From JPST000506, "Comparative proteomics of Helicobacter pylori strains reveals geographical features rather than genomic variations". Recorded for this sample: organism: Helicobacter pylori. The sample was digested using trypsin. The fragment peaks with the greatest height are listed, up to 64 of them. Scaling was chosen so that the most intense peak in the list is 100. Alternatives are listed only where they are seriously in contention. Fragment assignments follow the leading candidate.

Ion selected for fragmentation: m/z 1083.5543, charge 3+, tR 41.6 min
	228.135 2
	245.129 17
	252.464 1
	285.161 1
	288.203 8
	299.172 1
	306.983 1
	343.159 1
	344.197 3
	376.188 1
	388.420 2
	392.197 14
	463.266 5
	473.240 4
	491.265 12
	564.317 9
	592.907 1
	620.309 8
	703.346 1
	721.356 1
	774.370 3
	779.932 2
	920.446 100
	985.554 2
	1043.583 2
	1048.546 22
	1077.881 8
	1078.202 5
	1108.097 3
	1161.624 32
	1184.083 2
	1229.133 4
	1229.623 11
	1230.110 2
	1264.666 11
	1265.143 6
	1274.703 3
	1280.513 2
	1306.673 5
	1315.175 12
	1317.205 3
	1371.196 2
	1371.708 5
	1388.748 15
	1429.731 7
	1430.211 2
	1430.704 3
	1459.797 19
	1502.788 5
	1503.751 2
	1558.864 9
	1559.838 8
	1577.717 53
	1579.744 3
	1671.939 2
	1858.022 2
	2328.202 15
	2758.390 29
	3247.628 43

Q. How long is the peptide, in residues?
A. 29 amino acid residues.

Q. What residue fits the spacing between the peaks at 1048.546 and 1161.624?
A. For a gap of 113.078, the match is leucine or isoleucine (L/I), with residue mass 113.084.

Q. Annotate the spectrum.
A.
288.203	y2
564.317	y4
920.446	y8
1048.546	y9
1161.624	y10
1274.703	y11
1388.748	y12
1459.797	y13
1558.864	y14
779.932	y14++
1671.939	y15
985.554	y18++
2328.202	y21
1229.133	y22++
1264.666	y23++
1315.175	y24++
2758.390	y25
1502.788	y27++
245.129	b2
392.197	b3
491.265	b4
620.309	b5
721.356	b6
1577.717	b14
1371.708	y12-NH3
1306.673	y24-NH3++
1371.196	y25-NH3++
703.346	b6-H2O
1077.881	parent-NH3+++
228.135	internal LN
299.172	internal LNA
343.159	internal DLN
344.197	internal PFV
376.188	internal FVE
473.240	internal PFVE

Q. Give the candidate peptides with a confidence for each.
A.
1. FPFVETAENEDLNAIVANILKPSGDFEIR, confident, 99%